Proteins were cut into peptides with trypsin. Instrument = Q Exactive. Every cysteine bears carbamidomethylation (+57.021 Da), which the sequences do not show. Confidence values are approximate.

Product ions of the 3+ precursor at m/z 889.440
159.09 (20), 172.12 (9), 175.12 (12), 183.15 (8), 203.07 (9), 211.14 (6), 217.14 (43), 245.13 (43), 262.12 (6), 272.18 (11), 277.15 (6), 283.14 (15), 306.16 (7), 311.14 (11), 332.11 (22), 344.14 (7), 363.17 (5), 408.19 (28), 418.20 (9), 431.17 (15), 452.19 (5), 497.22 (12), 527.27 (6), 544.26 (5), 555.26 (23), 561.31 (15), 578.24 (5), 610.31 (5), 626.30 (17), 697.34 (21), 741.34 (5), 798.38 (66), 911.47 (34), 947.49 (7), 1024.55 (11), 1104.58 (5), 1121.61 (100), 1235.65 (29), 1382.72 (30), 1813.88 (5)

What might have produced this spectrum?
MLYFWISDEVFNPLITAAHQDR (confidence 99%)

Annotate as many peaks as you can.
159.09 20 immonium W
172.12 9 ?
175.12 12 y1
183.15 8 internal PL-CO
203.07 9 internal SD
211.14 6 internal PL
217.14 43 a2
245.13 43 b2
262.12 6 internal FN
272.18 11 ?
277.15 6 internal LY
283.14 15 internal YF-CO
306.16 7 ?
311.14 11 internal YF
332.11 22 internal SDE
344.14 7 internal DEV
363.17 5 ?
408.19 28 b3
418.20 9 y3
431.17 15 internal SDEV
452.19 5 ?
497.22 12 internal YFW
527.27 6 a4
544.26 5 ?
555.26 23 b4
561.31 15 y10^2+
578.24 5 ?
610.31 5 ?
626.30 17 y5
697.34 21 y6
741.34 5 ?
798.38 66 y7
911.47 34 y8
947.49 7 ?
1024.55 11 y9
1104.58 5 y10-NH3
1121.61 100 y10
1235.65 29 y11
1382.72 30 y12
1813.88 5 ?

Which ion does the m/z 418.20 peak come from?
m/z 418.20 corresponds to y3, i.e. the last 3 residues (QDR), charge 1+.